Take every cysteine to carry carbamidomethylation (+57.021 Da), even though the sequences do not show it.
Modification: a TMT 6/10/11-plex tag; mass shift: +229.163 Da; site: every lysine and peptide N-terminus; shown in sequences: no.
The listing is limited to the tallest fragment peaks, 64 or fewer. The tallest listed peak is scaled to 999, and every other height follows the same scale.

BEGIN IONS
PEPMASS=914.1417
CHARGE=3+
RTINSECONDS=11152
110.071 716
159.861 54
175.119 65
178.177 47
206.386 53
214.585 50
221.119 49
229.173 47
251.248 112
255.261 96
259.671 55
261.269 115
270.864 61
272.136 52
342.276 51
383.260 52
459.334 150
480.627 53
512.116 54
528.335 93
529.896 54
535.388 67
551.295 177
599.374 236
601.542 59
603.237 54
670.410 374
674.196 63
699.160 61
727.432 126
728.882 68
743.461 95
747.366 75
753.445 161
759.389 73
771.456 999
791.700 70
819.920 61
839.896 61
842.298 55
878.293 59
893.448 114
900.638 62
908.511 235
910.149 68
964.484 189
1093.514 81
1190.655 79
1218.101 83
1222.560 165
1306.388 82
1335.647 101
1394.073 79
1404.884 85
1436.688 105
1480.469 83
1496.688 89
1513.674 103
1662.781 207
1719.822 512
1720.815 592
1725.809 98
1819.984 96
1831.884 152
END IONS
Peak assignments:
110.07 H immonium
175.12 y1
272.14 y2-NH3
528.34 b3
551.30 y4
599.37 b4
670.41 b5
743.46 a6
753.45 b6-H2O
771.46 b6
893.45 y7
908.51 b7
964.48 y8
1093.51 y9
1222.56 y10
1335.65 y11
1436.69 y12
1662.78 y14
1719.82 y15
1720.82 y15 M+1
Best hit: ANLAATHIGPETLEEAVQDYVNR, almost certain, 99%
Modifications: only the fixed ones
Chemical formula: C116[13C]4H191N32[15N]O40
Bonds covered: 15 of 22
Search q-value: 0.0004
Protein match: Mitochondria-eating protein (MGAL_10B062351, A0A8B6E895)
Protein positions: 378-400
Neutral mass: 2739.403 Da

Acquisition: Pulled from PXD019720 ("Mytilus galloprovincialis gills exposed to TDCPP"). The analysed material came from Mytilus galloprovincialis. Sample details: run type: fraction series; material: gills; mixed conditions: control, solvent control (acetone) and TDCPP 10 µg/L at 7 and 28 days; extract: high pH reversed-phase peptide fraction; fraction: fraction 5. Peptides were generated by digestion with trypsin. The spectra were recorded on LTQ Orbitrap Elite.